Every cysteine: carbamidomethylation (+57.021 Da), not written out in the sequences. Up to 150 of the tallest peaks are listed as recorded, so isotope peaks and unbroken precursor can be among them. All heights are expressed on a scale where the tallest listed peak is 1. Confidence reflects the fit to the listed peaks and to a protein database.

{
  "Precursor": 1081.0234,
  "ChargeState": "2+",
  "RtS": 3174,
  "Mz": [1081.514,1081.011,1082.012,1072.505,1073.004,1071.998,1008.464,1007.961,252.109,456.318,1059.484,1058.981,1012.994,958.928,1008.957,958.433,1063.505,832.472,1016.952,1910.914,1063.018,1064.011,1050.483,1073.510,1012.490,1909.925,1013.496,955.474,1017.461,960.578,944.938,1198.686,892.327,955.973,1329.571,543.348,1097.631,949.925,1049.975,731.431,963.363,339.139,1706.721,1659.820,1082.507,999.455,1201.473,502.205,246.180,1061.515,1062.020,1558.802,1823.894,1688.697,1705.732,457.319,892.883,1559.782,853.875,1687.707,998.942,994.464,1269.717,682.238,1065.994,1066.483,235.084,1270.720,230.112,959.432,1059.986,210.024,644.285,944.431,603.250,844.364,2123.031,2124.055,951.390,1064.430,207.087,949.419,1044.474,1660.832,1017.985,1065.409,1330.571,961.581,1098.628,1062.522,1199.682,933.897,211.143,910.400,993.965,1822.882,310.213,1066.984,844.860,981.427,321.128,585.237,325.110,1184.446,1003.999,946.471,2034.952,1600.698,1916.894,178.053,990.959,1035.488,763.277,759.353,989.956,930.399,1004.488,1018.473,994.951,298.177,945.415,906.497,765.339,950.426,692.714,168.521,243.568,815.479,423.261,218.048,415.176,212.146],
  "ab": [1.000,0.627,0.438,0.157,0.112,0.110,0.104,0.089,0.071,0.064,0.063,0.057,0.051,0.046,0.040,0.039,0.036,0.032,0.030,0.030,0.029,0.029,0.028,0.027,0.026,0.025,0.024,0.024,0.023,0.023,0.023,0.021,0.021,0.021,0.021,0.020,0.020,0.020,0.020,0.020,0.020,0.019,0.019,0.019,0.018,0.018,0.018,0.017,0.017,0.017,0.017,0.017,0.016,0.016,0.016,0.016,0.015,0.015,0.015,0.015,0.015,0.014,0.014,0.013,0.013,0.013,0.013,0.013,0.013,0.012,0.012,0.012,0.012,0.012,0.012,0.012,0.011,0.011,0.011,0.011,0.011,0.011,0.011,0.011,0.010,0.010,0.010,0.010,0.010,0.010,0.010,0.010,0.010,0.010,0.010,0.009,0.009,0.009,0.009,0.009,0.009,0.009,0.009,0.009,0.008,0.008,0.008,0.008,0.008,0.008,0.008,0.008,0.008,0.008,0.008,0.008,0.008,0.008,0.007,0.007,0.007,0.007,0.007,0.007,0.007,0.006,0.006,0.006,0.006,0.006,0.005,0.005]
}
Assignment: HNSYTCEATHKTSTSPIVK
How sure: 0.99
Mods: only the fixed ones; Elemental formula: C91H145N27O32S; Precursor error: +2.4 ppm; Matched intensity: 37%; Cleavages seen: 16 of 18; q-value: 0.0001; Precursor neutral mass: 2160.032 Da; Order taken from the database: S13-T14, P16-I17
Peak annotations:
- 211.14: int PI
- 235.08: b(2)-NH3
- 246.18: y(2)
- 252.11: b(2)
- 298.18: int SPI
- 310.21: int PIV
- 321.13: b(3)-H2O
- 339.14: b(3)
- 456.32: y(4)
- 457.32: y(4) iso1
- 502.21: b(4)
- 543.35: y(5)
- 585.24: b(5)-H2O
- 603.25: b(5)
- 731.43: y(7)
- 763.28: b(6)
- 832.47: y(8)
- 844.36: b(15)-H2O 2+
- 844.86: b(15)-H2O 2+ iso1
- 892.33: b(7)
- 892.88: b(16)-H2O 2+
- 946.47: y(17)-H2O 2+
- 949.42: b(17)-H2O 2+
- 949.93: b(17)-NH3 2+
- 950.43: b(17)-NH3 2+ iso1
- 955.47: y(17) 2+
- 955.97: y(17) 2+ iso1
- 958.43: b(17) 2+
- 958.93: b(17) 2+ iso1
- 959.43: b(17) 2+ iso2
- 960.58: y(9)
- 961.58: y(9) iso1
- 963.36: b(8)
- 1007.96: b(18) 2+
- 1008.46: b(18) 2+ iso1
- 1008.96: b(18) 2+ iso2
- 1012.49: y(18) 2+
- 1012.99: y(18) 2+ iso1
- 1013.50: y(18) 2+ iso2
- 1064.43: b(9)
- 1072.00: precursor-H2O 2+
- 1072.51: precursor-H2O 2+ iso1
- 1073.00: precursor-H2O 2+ iso2
- 1073.51: precursor-H2O 2+ iso3
- 1097.63: y(10)
- 1098.63: y(10) iso1
- 1184.45: b(10)-NH3
- 1198.69: y(11)
- 1199.68: y(11) iso1
- 1201.47: b(10)
- 1269.72: y(12)
- 1270.72: y(12) iso1
- 1329.57: b(11)
- 1330.57: b(11) iso1
- 1558.80: y(14)
- 1600.70: b(14)-H2O
- 1659.82: y(15)
- 1660.83: y(15) iso1
- 1687.71: b(15)-H2O
- 1688.70: b(15)-H2O iso1
- 1705.73: b(15)
- 1706.72: b(15) iso1
- 1822.88: y(16)
- 1823.89: y(16) iso1
- 1909.93: y(17)
- 1910.91: y(17) iso1

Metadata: Species in the dataset: Homo sapiens and Mus musculus. Proteins were digested with trypsin. Measured on Q Exactive.